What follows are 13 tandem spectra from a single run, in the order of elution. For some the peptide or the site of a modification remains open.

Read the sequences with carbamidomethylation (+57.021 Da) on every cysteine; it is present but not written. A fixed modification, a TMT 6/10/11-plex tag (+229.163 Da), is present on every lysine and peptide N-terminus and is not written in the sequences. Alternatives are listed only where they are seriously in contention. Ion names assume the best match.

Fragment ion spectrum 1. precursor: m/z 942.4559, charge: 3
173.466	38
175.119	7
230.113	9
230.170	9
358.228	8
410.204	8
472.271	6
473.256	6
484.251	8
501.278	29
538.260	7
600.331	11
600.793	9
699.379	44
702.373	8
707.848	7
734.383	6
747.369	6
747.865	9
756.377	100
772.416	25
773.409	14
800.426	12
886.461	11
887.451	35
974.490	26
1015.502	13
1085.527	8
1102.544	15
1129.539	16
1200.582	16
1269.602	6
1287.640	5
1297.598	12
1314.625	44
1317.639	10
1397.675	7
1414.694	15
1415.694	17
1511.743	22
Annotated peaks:
175.119  y1 +R
501.278  y5
699.379  y7 +PT
800.426  y8 +T
887.451  y9 +S
974.490  y10 +S
1102.544  y11 +Q
1317.639  y13 +SQ
1414.694  y14 +P
707.848  y14²⁺
1511.743  y15 +P
756.377  y15²⁺
358.228  b1 +Q
472.271  b2 +N
600.331  b3 +Q
772.416  b5 +TA
886.461  b6 +N
1015.502  b7 +Q[+0.9840]
1129.539  b8 +N
1200.582  b9 +A
1314.625  b10 +N
484.251  y5-NH3
1085.527  y11-NH3
1397.675  y14-NH3
747.369  y15-H2O²⁺
747.865  y15-NH3²⁺
1297.598  b10-NH3
230.113  int. QT
410.204  int. PPSQ
538.260  int. PPSQQ
230.170  whole tag
1415.694  y14 iso1
Proposed sequence: QNQTANQ[+0.9840]NANPPSQQSSTPTPGATR, probability 85%; QNQTANQN[+0.9840]ANPPSQQSSTPTPGATR, probability 10%; QNQTAN[+0.9840]QNANPPSQQSSTPTPGATR, probability 5%
Residues whose order the peaks leave open: T4-A5, S13-Q14, P19-T20, P21-T24

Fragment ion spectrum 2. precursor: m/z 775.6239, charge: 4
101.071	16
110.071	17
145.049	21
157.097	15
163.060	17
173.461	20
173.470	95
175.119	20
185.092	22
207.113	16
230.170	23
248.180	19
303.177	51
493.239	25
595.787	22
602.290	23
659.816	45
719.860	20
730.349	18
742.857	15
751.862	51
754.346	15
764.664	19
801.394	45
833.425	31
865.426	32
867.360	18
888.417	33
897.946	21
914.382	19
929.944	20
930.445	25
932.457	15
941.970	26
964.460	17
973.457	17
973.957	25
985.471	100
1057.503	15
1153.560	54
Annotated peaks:
175.119  y1 +R
303.177  y2 +Q
602.290  y5 +SPD
730.349  y6 +Q
801.394  y7 +A
888.417  y8 +S
985.471  y9 +P
493.239  y9²⁺
1153.560  y11 +PA
595.787  b8²⁺
659.816  b9²⁺ +Q
751.862  b11²⁺ +PS
865.426  b13²⁺ +VQ
929.944  b14²⁺ +E
973.457  b15²⁺ +S
1057.503  b17²⁺ +PA
742.857  b11-H2O²⁺
964.460  b15-H2O²⁺
157.097  int. PS-CO
185.092  int. PS
101.071  imm(Q)
230.170  whole tag
930.445  b14²⁺ iso1
973.957  b15²⁺ iso1
Proposed sequence: M[+15.9949]QSRPESEQPSVQESPAPSAQSPDQR with an M+1 precursor, probability 99%
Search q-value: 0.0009 | Residues whose order the peaks leave open: M1-E8, P10-S11, V12-Q13, P16-A17, S22-D24

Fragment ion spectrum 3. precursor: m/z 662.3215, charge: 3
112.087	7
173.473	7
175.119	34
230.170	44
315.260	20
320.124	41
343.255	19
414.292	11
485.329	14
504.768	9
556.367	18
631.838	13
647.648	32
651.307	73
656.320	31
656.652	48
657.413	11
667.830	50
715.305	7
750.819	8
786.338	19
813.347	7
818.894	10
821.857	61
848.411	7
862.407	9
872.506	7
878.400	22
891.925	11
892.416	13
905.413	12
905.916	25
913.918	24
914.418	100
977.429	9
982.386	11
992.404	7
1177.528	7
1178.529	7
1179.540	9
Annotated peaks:
175.119  y1 +R
651.307  y6
715.305  y14²⁺
750.819  y15²⁺ +A
786.338  y16²⁺ +A
821.857  y17²⁺ +A
343.255  b1 +I
414.292  b2 +A
485.329  b3 +A
556.367  b4 +A
657.413  b5 +T
872.506  b8 +TGG
982.386  y9-NH3
813.347  y17-NH3²⁺
315.260  a1
656.320  p-H2O³⁺
656.652  p-NH3³⁺
112.087  imm(R-NH3)
230.170  whole tag
Proposed sequence: IAAATTGGNPNDTSNSSR, carrying a sodium ion in place of a proton (+21.982 Da) at an undetermined site, probability 40%

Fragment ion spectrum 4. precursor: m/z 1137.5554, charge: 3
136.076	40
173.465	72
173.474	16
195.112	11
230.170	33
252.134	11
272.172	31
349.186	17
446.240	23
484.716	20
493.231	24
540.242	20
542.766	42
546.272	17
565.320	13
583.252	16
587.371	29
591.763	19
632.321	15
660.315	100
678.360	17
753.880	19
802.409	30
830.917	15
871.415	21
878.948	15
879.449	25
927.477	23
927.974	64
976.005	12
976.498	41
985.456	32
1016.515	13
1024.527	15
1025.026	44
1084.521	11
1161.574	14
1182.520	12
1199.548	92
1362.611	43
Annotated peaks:
587.371  y3 +NKP
753.880  y12²⁺
802.409  y13²⁺ +P
830.917  y14²⁺ +G
879.449  y15²⁺ +P
927.974  y16²⁺ +P
976.498  y17²⁺ +P
1025.026  y18²⁺ +P
546.272  b3 +DSN
660.315  b4 +N
871.415  b6 +PN
985.456  b7 +N
1084.521  b8 +V
1199.548  b9 +D
1362.611  b10 +Y
1016.515  y18-NH3²⁺
1182.520  b9-NH3
632.321  a4
195.112  int. PP
252.134  int. PPG
349.186  int. PPPG
446.240  int. PPPPG
540.242  int. PNNVD
136.076  imm(Y)
230.170  whole tag
Proposed sequence: DSNNPNNVDYPPPPGPPPSHANSNN[+0.9840]NKP, probability 70%; DSNNPNNVDYPPPPGPPPSHAN[+0.9840]SNNNKP, probability 15%; DSNNPNNVDYPPPPGPPPSHANSN[+0.9840]NNKP, probability 10%

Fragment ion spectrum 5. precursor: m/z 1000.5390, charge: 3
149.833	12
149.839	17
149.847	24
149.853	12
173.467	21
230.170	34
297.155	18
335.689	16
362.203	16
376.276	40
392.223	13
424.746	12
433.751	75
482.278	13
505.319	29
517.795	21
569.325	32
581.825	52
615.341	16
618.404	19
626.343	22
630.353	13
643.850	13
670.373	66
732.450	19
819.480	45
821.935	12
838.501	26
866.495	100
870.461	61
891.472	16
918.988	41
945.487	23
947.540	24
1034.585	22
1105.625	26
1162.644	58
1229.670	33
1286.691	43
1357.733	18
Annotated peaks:
376.276  y1 +K
505.319  y2 +E
618.404  y3 +L
732.450  y4 +N
819.480  y5 +S
947.540  y6 +Q
1229.670  y9 +PGQ
615.341  y9²⁺
1286.691  y10 +G
643.850  y10²⁺
1357.733  y11 +A
821.935  y14²⁺ +PST
870.461  y15²⁺ +P
918.988  y16²⁺ +P
569.325  b3 +TTH
670.373  b4 +T
335.689  b4²⁺
866.495  b6 +PV
433.751  b6²⁺
482.278  b7²⁺ +P
1034.585  b8 +A
517.795  b8²⁺
1105.625  b9 +A
1162.644  b10 +G
581.825  b10²⁺
630.353  b11²⁺ +P
424.746  b6-H2O²⁺
838.501  a6
297.155  int. PAAG
230.170  whole tag
Proposed sequence: TTHTPVPAAGPPPSTAGPGQQSNLEK with an M+1 precursor, probability 99%
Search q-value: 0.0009 | Residues whose order the peaks leave open: T1-H3, P5-V6, P13-T15, P18-Q20

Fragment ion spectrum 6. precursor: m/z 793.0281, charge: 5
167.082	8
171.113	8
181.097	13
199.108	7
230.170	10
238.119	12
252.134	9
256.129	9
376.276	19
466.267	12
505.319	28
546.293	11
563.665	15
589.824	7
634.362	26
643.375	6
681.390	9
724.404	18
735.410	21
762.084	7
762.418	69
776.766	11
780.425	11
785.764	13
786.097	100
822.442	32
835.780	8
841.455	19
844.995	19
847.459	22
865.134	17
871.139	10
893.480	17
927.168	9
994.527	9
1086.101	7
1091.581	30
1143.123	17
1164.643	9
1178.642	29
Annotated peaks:
376.276  y1 +K
505.319  y2 +E
634.362  y3 +E
735.410  y4 +T
822.442  y5 +S
893.480  y6 +A
994.527  y7 +T
1091.581  y8 +P
546.293  y8²⁺
466.267  b4²⁺
844.995  b9²⁺
563.665  b9³⁺
643.375  b12³⁺ +PAA
681.390  b13³⁺ +N
1086.101  b14²⁺ +E
724.404  b14³⁺
1143.123  b15²⁺ +N
762.418  b15³⁺
1178.642  b16²⁺ +A
786.097  b16³⁺
847.459  b18³⁺ +PS
871.139  b19³⁺ +A
171.113  int. VA
181.097  int. PT-H2O
199.108  int. PT
238.119  int. APS-H2O
256.129  int. APS
230.170  whole tag
Proposed sequence: DNKDTVAEKPAANENAPSAVSAPTASTEEK with an M+2 precursor, probability 99%
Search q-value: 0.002 | Residues whose order the peaks leave open: D1-D4, T5-K9, P10-A12, P17-S18, V20-A22

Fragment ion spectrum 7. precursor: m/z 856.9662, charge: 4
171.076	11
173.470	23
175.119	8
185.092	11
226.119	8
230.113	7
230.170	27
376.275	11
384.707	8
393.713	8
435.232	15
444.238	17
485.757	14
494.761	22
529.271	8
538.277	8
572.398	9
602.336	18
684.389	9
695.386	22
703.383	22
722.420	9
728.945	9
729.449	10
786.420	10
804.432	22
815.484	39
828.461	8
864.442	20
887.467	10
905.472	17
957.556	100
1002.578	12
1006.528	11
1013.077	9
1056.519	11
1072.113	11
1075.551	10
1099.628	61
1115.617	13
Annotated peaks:
175.119  y1 +R
695.386  y6
1002.578  y9 +PPL
1099.628  y10 +P
728.945  y11²⁺ +K
957.556  y16²⁺
1072.113  y18²⁺ +TQ
1115.617  y19²⁺ +S
602.336  b4
703.383  b5 +T
804.432  b6 +T
905.472  b7 +T
1006.528  b8 +T
1013.077  y17-NH3²⁺
786.420  b6-H2O
887.467  b7-H2O
1075.551  b9-H2O
185.092  int. PS
226.119  int. QP
230.113  int. TQ
815.484  int. PSSSVK
230.170  whole tag
729.449  y11²⁺ iso1
Proposed sequence: AATETTTTSTSTQPSSSVKPPPLPPQPTR with an M+1 precursor, probability 90%
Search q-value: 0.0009 | Residues whose order the peaks leave open: A1-E4, S9-T10, T12-Q13, P14-V18, P21-L23, P24-T28

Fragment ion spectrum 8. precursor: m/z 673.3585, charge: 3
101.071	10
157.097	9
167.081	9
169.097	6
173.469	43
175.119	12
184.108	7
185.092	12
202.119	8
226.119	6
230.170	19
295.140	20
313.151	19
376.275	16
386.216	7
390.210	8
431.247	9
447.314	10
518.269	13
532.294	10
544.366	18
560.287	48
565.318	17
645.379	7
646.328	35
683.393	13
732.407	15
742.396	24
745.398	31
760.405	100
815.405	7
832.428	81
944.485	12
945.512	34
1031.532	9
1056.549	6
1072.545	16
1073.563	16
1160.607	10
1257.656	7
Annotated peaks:
175.119  y1 +R
390.210  y3 +QS
518.269  y4 +Q
646.328  y5 +Q
745.398  y6 +V
832.428  y7 +S
945.512  y8 +L
1073.563  y9 +Q
1160.607  y10 +S
1257.656  y11 +P
431.247  b2 +SN
560.287  b3 +E
760.405  b5 +LS
944.485  b7 +PS
1072.545  b8 +Q
815.405  y7-NH3
1056.549  y9-NH3
742.396  b5-H2O
532.294  a3
732.407  a5
157.097  int. SP-CO
167.081  int. SP-H2O
185.092  int. SP
295.140  int. PSQ-H2O
313.151  int. PSQ
101.071  imm(Q)
230.170  whole tag
Proposed sequence: SNELSPSQLSVQQQSR with an M+1 precursor, probability 99%
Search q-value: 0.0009 | Residues whose order the peaks leave open: S1-N2, L4-S5, Q14-S15

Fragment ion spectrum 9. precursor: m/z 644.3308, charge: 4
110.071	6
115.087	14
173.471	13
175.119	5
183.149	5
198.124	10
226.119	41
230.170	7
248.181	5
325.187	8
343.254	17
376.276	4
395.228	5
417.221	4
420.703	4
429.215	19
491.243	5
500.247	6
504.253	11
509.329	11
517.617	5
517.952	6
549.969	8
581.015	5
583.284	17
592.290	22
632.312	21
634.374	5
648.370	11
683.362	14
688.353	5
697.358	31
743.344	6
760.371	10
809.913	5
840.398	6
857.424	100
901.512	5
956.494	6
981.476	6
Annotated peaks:
175.119  y1 +R
417.221  y4 +GGQ
504.253  y5 +S
632.312  y6 +Q
760.371  y7 +Q
857.424  y8 +P
429.215  y8²⁺
956.494  y9 +V
343.254  b1 +I
500.247  b7²⁺
592.290  b9²⁺ +PS
697.358  b11²⁺ +PI
809.913  b13²⁺ +PQ
743.344  y7-NH3
840.398  y8-NH3
420.703  y8-NH3²⁺
509.329  b3-H3PO4
901.512  b7-H3PO4
981.476  b7-H2O
491.243  b7-H2O²⁺
583.284  b9-H2O²⁺
648.370  b11-H3PO4²⁺
688.353  b11-H2O²⁺
198.124  int. PQ-CO
226.119  int. PQ
325.187  int. PQV
395.228  int. PSPI
110.071  imm(H)
230.170  whole tag
Proposed sequence: IPS[+79.9663]PAHSPSPIPQVPQQSGGQR, probability 80%; IPSPAHS[+79.9663]PSPIPQVPQQSGGQR, probability 10%

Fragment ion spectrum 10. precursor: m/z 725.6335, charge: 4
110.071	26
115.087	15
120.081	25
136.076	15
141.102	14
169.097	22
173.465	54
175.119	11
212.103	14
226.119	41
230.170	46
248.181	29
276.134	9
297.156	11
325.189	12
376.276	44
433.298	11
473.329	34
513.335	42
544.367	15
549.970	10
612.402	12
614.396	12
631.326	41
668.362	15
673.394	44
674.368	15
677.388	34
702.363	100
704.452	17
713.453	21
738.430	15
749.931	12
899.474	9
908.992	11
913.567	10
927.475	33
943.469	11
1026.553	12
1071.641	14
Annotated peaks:
376.276  y1 +K
513.335  y2 +H
612.402  y3 +V
713.453  y4 +T
913.567  y6 +SL
1071.641  y8 +GT
677.388  y11²⁺ +PNA
631.326  b4
702.363  b5 +A
927.475  b7 +PQ
674.368  a5
899.474  a7
141.102  int. AP-CO
169.097  int. AP
212.103  int. PN
226.119  int. PQ
276.134  int. FQ
297.156  int. QAP
325.189  int. PQV
110.071  imm(H)
120.081  imm(F)
230.170  whole tag
Proposed sequence: ESGQAPQVFQEDPNAGTSLTVHK with an M+1 precursor, probability 98%
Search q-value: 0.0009 | Residues whose order the peaks leave open: E1-Q4, P6-Q7, V8-D12, P13-A15, G16-T17, S18-L19

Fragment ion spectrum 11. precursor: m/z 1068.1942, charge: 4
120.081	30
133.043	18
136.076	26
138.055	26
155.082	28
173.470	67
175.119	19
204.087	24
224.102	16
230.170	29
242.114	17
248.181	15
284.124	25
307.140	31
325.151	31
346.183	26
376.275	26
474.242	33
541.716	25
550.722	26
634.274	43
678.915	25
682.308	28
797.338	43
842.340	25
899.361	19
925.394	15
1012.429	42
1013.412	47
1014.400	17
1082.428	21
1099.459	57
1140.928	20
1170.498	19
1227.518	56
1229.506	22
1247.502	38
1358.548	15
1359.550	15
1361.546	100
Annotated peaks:
175.119  y1 +R
346.183  y3 +GN
474.242  y5 +GA
634.274  y6 +C
797.338  y7 +Y
925.394  y8 +Q
1012.429  y9 +S
1099.459  y10 +S
1170.498  y11 +A
1227.518  y12 +G
1358.548  y13 +M
1140.928  y21²⁺
682.308  b3 +ECY
842.340  b4 +C
899.361  b5 +G
1013.412  b6 +N
1247.502  b8 +SF
1361.546  b9 +N
541.716  y10-NH3²⁺
1082.428  b7-H2O
155.082  int. PG
224.102  int. PGS-H2O
242.114  int. PGS
284.124  int. PGE
120.081  imm(F)
133.043  imm(C(cam))
136.076  imm(Y)
230.170  whole tag
1359.550  y13 iso1
Proposed sequence: ECYCGNSFNPGSTLVAPGECSMTCMGASSQYCGAGNR with an M+3 precursor, probability 99%
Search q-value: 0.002 | Residues whose order the peaks leave open: E1-Y3, S7-F8, P10-A16, P17-C24, G33-A34, G35-N36

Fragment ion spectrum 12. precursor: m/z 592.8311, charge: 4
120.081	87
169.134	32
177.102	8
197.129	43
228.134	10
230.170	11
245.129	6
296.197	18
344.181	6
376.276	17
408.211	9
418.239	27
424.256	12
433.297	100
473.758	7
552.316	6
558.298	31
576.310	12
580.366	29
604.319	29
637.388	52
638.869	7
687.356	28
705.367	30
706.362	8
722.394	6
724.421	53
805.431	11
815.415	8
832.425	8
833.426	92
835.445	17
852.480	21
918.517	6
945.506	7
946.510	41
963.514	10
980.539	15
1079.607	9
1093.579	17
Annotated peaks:
376.276  y1 +K
433.297  y2 +G
580.366  y3 +F
637.388  y4 +G
724.421  y5 +S
852.480  y6 +Q
980.539  y7 +Q
1079.607  y8 +V
835.445  y6-NH3
963.514  y7-NH3
169.134  int. PV-CO
197.129  int. PV
228.134  int. VQ
245.129  int. FP
296.197  int. PVV
424.256  int. PVVQ
552.316  int. PVVQQ
120.081  imm(F)
230.170  whole tag
Proposed sequence: AN[+0.9840]WTQLFPVVQQSGFGK with an M+2 precursor, probability 50%; ANWTQLFPVVQQSGFGK with an M+3 precursor, probability 20%; ANWTQ[+0.9840]LFPVVQQSGFGK with an M+2 precursor, probability 15%

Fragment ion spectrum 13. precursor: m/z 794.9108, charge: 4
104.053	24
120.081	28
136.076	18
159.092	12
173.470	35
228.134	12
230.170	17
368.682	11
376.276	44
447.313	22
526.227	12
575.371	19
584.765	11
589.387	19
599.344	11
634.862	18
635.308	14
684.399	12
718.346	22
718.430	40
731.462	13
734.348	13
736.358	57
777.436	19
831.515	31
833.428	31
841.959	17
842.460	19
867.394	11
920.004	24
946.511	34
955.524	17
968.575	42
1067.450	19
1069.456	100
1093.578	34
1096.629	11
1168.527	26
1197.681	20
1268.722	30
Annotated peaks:
376.276  y1 +K
589.387  y3 +NV
718.430  y4 +E
831.515  y5 +L
968.575  y6 +H
1096.629  y7 +Q
1197.681  y8 +T
599.344  y8²⁺
1268.722  y9 +A
634.862  y9²⁺
684.399  y10²⁺ +V
777.436  y11²⁺ +W
841.959  y12²⁺ +E
920.004  y14²⁺ +GV
955.524  y15²⁺ +A
734.348  b6
1067.450  b9 +MSD
946.511  y15-H2O²⁺
228.134  int. VAG
104.053  imm(M)
159.092  imm(W)
230.170  whole tag
842.460  y12²⁺ iso1
Proposed sequence: SN[+0.9840]GSGTMSDVVAGVEWVATQHLENVK with an M+2 precursor, probability 90%
Residues whose order the peaks leave open: S1-T6, M7-D9, G13-V14, N24-V25

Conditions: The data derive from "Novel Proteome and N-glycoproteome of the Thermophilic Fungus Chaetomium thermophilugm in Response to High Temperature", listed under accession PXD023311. Species sampled: Thermochaetoides thermophila. Experimental condition: strain: CGMCC 3.17990; material: mycelium; medium: CCM medium; time: 3 days growth; temperature: 30, 50 and 55 °C mixed in one TMT set; fraction: 3. The protease used was trypsin. Mass spectrometer: Q Exactive Plus. Fragmentation method: HCD.